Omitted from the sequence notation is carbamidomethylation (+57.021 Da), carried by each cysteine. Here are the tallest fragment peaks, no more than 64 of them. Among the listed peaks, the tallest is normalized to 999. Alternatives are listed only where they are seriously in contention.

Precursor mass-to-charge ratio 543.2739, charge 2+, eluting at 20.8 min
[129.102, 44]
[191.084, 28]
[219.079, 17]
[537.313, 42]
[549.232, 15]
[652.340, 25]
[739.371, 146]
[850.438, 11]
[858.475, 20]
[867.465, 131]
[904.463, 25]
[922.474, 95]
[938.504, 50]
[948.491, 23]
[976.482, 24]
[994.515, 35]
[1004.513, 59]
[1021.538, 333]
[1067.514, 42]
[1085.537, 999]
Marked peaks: 191.084 is a2, 219.079 is b2, 537.313 is y4, 549.232 is b5, 652.340 is y5, 739.371 is y6, 850.438 is y7-NH3, 867.465 is y7, 904.463 is b8, 938.504 is y8, 1085.537 is prec
Candidate: M(ox)AKSDKARY
How sure: very strong, 99%
Mods: oxidation on M1 | Chemical formula: C45H76N14O15S | Calculated mass: 1084.5335 Da | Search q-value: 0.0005 | Protein: High mobility group protein B2 (HMGB2, P26583) | Residues: 63-71 | Precursor neutral mass: 1084.533 Da

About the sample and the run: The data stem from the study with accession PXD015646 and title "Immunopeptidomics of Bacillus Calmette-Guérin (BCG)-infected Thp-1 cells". The study looks for mycobacterial peptides presented by HLA molecules on THP-1 macrophages infected with BCG, to find new tuberculosis vaccine antigens. HLA class I (W6/32) peptides were eluted from infected cells under several conditions (live or heat-killed BCG, with or without IFN-gamma plus anti-IL10, harvested at 1 or 7 days). Each sample was split into two HPLC fraction pools. Proteolytic digestion was not part of the sample preparation. Instrument for these spectra: Orbitrap Fusion Lumos.